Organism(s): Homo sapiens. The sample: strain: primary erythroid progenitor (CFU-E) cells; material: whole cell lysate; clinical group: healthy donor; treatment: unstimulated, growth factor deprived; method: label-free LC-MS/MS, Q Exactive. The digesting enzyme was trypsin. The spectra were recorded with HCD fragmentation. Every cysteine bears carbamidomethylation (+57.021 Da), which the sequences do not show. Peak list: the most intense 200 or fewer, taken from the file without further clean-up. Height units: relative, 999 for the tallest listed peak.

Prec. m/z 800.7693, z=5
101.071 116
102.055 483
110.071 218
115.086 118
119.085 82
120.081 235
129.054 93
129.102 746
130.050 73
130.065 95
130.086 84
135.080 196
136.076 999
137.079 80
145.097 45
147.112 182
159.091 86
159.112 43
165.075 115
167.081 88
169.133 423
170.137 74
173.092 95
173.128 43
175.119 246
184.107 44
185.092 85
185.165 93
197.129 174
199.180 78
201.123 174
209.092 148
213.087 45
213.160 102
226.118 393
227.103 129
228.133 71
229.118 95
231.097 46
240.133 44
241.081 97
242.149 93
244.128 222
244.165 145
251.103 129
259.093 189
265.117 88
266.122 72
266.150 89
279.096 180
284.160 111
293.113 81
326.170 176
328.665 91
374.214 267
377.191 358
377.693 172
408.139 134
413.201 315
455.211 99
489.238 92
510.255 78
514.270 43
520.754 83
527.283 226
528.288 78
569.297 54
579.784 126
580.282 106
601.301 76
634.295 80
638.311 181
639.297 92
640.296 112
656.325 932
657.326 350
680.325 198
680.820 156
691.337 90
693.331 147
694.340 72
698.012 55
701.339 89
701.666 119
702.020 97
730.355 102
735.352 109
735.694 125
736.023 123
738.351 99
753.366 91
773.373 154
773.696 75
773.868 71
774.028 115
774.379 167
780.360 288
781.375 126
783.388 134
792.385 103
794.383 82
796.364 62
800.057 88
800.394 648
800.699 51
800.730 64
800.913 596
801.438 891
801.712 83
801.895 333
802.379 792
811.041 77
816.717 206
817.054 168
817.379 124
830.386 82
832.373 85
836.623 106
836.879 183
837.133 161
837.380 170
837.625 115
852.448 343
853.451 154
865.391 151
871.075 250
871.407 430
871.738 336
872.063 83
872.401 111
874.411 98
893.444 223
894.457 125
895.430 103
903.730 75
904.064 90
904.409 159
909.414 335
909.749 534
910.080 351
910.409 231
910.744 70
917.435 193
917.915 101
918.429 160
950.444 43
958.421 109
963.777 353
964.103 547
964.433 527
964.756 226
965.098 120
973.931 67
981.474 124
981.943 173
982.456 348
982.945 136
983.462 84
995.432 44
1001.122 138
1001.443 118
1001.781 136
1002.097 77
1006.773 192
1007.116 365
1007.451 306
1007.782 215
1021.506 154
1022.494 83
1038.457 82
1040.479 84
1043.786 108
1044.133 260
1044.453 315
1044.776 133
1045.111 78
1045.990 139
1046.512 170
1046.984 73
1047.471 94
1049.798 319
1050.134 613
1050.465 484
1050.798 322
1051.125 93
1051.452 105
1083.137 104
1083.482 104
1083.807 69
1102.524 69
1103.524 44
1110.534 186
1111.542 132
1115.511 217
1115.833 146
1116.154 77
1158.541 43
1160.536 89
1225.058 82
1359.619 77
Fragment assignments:
| m/z | ion |
|---|---|
| 175.119 | y1 |
| 374.214 | y3 |
| 489.238 | y4 |
| 693.331 | y6 |
| 780.360 | y7 |
| 893.444 | y8 |
| 1021.506 | y9 |
| 579.784 | y10++ |
| 1359.619 | y12 |
| 680.325 | y12++ |
| 773.373 | y14++ |
| 830.386 | y15++ |
| 917.435 | y17++ |
| 981.943 | y18++ |
| 1045.990 | y19++ |
| 1102.524 | y20++ |
| 735.352 | y20+++ |
| 773.696 | y21+++ |
| 816.717 | y22+++ |
| 871.075 | y23+++ |
| 909.414 | y24+++ |
| 963.777 | y25+++ |
| 1006.773 | y26+++ |
| 1049.798 | y27+++ |
| 244.128 | b2 |
| 527.283 | b5 |
| 656.325 | b6 |
| 328.665 | b6++ |
| 753.366 | b7 |
| 377.191 | b7++ |
| 852.448 | b8 |
| 981.474 | b9 |
| 1110.534 | b10 |
| 865.391 | y16-NH3++ |
| 226.118 | b2-H2O |
| 227.103 | b2-NH3 |
| 510.255 | b5-NH3 |
| 638.311 | b6-H2O |
| 639.297 | b6-NH3 |
| 167.081 | PS-H2O internal |
| 169.133 | PV-CO internal |
| 173.128 | LS-CO internal |
| 185.092 | PS internal |
| 197.129 | PV internal |
| 201.123 | LS internal |
| 229.118 | VE internal |
| 231.097 | EE-CO internal |
| 241.081 | EE-H2O internal |
| 242.149 | QL internal |
| 251.103 | YD-CO internal |
| 259.093 | EE internal |
| 265.117 | EY-CO internal |
| 266.150 | PSV-H2O internal |
| 279.096 | YD internal |
| 284.160 | PSV internal |
| 293.113 | EY internal |
| 326.170 | VEP internal |
| 408.139 | EYD internal |
| 413.201 | PSVE internal |
| 455.211 | EPVE internal |
| 101.071 | immonium Q |
| 102.055 | immonium E |
| 110.071 | immonium H |
| 120.081 | immonium F |
| 136.076 | immonium Y |
| 137.079 | immonium Y isotope |
| 170.137 | PV-CO internal isotope |
| 377.693 | b7++ isotope |
| 528.288 | b5 isotope |
| 580.282 | y10++ isotope |
| 640.296 | b6-NH3 isotope |
| 657.326 | b6 isotope |
| 694.340 | y6 isotope |
| 773.868 | y14++ isotope |
| 774.028 | y21+++ isotope |
| 817.054 | y22+++ isotope |
| 853.451 | b8 isotope |
| 871.407 | y23+++ isotope |
| 871.738 | y23+++ 2nd isotope |
| 909.749 | y24+++ isotope |
| 910.080 | y24+++ 2nd isotope |
| 910.409 | y24+++ 3rd isotope |
| 964.103 | y25+++ isotope |
| 964.433 | y25+++ 2nd isotope |
| 1007.116 | y26+++ isotope |
| 1007.451 | y26+++ 2nd isotope |
| 1007.782 | y26+++ 3rd isotope |
| 1050.134 | y27+++ isotope |
| 1050.465 | y27+++ 2nd isotope |
| 1050.798 | y27+++ 3rd isotope |
| 1111.542 | b10 isotope |
Sequence: DKPSVEPVEEYDYEDLKESSNSVSNHQLSGFDQAR selected as M+1
Estimated probability: 0.50
Other contenders: DKPSVEPVEEYDYEDLKESSN(+0.98)SVSNHQLSGFDQAR, 0.35
A deamidated peptide is hard to tell from a heavier isotope of the unmodified one.
Protein's organism: Homo sapiens; Precursor neutral mass: 3998.810 Da (M+1 peak)